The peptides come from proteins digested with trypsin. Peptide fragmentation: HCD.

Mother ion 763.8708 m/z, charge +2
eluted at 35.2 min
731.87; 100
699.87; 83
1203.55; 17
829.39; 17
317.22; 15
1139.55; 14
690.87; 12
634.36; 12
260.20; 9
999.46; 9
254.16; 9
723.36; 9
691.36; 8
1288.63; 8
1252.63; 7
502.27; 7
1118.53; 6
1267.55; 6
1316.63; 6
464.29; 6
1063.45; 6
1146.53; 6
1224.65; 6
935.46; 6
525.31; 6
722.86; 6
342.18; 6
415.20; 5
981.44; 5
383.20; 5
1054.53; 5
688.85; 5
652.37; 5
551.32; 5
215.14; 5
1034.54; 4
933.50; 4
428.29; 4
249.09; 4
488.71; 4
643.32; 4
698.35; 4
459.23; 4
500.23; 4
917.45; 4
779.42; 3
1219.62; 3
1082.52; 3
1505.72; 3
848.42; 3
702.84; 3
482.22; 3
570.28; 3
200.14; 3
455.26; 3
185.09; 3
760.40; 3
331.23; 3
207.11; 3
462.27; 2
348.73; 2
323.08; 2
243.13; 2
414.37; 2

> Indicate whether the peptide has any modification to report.
Yes, oxidation on M4 and oxidation on M8.

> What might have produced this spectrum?
- RPEM(ox)IADM(ox)SFGLK	99%

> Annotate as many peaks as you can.
254.16 is b2 | 260.20 is y2 | 317.22 is y3 | 383.20 is b3 | 415.20 is b7 2+ | 464.29 is y4 | 488.71 is b8 2+ | 551.32 is y5 | 634.36 is y6-CH4SO | 643.32 is b5 | 698.35 is y6 | 731.87 is precursor-CH4SO 2+ | 829.39 is b7 | 999.46 is b9-CH4SO | 1063.45 is b9 | 1146.53 is b10-CH4SO | 1203.55 is b11-CH4SO | 1267.55 is b11 | 1316.63 is b12-CH4SO